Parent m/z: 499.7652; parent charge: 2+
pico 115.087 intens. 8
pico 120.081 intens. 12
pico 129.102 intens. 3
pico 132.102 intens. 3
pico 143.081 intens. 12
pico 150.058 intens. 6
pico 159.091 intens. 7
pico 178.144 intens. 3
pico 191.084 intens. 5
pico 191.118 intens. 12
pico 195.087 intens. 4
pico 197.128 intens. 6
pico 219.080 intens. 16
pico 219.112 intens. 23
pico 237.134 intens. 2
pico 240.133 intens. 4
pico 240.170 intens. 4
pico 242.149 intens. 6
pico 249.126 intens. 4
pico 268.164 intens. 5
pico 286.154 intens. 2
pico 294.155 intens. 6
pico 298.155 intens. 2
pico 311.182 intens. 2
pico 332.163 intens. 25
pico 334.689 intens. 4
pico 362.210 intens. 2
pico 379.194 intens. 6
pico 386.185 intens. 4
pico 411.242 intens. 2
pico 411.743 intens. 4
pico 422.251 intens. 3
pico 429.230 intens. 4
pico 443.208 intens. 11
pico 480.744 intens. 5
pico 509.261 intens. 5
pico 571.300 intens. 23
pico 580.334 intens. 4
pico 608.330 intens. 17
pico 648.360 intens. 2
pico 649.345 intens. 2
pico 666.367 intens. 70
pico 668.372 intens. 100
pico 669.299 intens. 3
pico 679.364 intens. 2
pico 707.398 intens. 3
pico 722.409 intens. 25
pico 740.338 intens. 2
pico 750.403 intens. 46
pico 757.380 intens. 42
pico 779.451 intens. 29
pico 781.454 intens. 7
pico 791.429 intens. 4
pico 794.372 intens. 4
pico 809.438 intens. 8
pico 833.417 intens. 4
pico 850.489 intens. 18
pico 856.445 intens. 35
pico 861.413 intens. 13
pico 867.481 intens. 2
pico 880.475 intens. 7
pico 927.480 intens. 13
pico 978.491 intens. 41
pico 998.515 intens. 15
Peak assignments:
- 150.058: y(1)
- 249.126: y(2)
- 386.185: y(3)
- 443.208: y(4)
- 571.300: y(5)
- 286.154: y(5)++
- 757.380: y(6)
- 379.194: y(6)++
- 856.445: y(7)
- 927.480: y(8)
- 143.081: b(2)
- 242.149: b(3)
- 750.403: b(7)
- 115.087: a(2)
- 722.409: a(7)
- 998.515: precursor
- 294.155: internal GHV
- 422.251: internal KGHV
- 509.261: internal WKGH
- 159.091: Imm-W
Proposed peptides:
* AAVWKGHVM 0.99
Mods: none
Chemical formula: C46H71N13O10S
Theoretical neutral mass: 997.5168 Da
Mass error: -0.9 ppm
Bonds covered: 8 of 8
Protein's organism: Homo sapiens
Stretches of unproven order: none

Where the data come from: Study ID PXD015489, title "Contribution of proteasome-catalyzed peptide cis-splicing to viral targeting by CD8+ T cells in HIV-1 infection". This sample is of Homo sapiens origin. Experimental condition: strain: CD4.221 HLA-C*03:03 transfectant; material: B cell line cells; treatment: HIV-1 NL4-3 infection; extract: HLA class I-bound peptides (W6/32 immunoprecipitation). Undigested sample; no protease applied. Run on Orbitrap Fusion Lumos.